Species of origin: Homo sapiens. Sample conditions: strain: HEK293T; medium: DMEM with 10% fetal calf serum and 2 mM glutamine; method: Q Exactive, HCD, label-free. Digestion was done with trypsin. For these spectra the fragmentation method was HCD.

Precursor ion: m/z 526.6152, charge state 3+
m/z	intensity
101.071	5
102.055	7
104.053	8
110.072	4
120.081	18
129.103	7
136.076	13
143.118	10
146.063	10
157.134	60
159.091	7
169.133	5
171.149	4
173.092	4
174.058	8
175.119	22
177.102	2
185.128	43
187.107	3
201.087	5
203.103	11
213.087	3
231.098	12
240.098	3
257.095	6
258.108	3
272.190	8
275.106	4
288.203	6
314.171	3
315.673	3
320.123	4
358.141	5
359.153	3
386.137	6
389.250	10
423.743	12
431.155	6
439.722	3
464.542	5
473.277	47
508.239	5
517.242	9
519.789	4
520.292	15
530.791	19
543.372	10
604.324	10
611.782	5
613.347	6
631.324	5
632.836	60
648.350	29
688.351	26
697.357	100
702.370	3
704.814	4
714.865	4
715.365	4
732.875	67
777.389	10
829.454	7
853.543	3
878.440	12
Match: LAEGFDVSTDVIRR
Estimated confidence: near certain
Chemical formula: C68H112N20O23
Calculated mass: 1576.8209 Da
Bond coverage: 9 of 13
Source protein: Neugrin (NGRN, Q9NPE2)
Observed mass: 1576.824 Da
Order not shown by the fragments: S8-D10, V11-R13
Matched peaks: 102.06: imm. E, 120.08: imm. F, 157.13: a2, 173.09: internal AE-CO, 175.12: y1, 185.13: b2, 187.11: internal VS, 201.09: internal AE, 240.10: internal AEG-H2O, 258.11: internal AEG, 272.19: y4^2, 314.17: b3, 320.12: internal GFD, 423.74: y7^2, 473.28: y8^2, 530.79: y9^2, 543.37: y4, 604.32: y10^2, 632.84: y11^2, 688.35: y12-H2O^2, 697.36: y12^2, 732.88: y13^2, 829.45: y7-NH3